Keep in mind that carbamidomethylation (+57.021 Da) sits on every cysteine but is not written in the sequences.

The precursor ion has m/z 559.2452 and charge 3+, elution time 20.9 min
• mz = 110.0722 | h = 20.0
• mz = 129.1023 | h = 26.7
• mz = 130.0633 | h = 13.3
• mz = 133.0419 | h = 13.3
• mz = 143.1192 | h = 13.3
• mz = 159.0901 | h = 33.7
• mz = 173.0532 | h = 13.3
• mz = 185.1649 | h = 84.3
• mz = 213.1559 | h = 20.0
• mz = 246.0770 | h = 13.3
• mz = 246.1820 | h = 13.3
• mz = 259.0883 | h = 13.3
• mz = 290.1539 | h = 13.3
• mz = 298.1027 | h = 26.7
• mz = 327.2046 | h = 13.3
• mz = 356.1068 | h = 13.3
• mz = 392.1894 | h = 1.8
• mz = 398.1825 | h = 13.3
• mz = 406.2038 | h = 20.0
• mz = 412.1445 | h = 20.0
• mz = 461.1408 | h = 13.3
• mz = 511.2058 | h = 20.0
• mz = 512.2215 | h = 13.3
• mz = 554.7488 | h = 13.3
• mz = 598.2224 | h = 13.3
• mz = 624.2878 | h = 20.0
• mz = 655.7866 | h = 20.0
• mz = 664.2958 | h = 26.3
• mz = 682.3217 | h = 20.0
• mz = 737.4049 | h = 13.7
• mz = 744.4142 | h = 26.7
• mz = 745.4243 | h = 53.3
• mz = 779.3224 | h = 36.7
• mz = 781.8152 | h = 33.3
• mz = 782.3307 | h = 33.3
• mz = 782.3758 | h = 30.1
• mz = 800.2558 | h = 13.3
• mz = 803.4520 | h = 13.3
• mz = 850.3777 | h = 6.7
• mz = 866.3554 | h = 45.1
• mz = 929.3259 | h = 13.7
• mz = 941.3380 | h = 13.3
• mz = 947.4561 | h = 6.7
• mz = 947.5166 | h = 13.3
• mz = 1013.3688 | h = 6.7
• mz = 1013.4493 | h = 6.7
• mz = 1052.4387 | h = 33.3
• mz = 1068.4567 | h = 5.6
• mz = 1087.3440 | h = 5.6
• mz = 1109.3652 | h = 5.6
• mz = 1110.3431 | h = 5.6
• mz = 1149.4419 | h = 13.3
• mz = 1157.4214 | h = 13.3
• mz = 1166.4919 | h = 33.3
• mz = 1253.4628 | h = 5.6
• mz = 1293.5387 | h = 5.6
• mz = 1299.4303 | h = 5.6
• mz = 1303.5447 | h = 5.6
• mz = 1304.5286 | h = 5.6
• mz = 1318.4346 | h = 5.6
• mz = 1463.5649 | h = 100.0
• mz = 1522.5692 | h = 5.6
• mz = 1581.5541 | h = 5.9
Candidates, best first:
1. LVCHNWSDEECVK, probability 99%
Theoretical neutral mass: 1674.7130 Da
Error: +0.4 ppm
Matched intensity: 52%
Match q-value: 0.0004
Protein: Isoliquiritigenin 2'-O-methyltransferase-like (LOC101512074, A0A1S2Z843)
Organism: Cicer arietinum
Measured neutral mass: 1674.714 Da
Residues whose order the peaks leave open: V12-K13
Peaks accounted for:
246.1820,y2
406.2038,y3
664.2958,y5
779.3224,y6
866.3554,y7
1052.4387,y8
1166.4919,y9
1303.5447,y10
1463.5649,y11
781.8152,y12^2
213.1559,b2
624.2878,b5
129.1023,y1-H2O
1149.4419,y9-NH3
185.1649,a2
511.2058,int. VCHN
598.2224,int. CHNW
110.0722,imm(H)
133.0419,imm(C(cam))
159.0901,imm(W)

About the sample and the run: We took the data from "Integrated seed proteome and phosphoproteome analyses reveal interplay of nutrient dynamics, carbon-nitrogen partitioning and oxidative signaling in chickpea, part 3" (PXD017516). Sampled organism(s): Cicer arietinum. Digested with trypsin. The data come from TripleTOF 6600.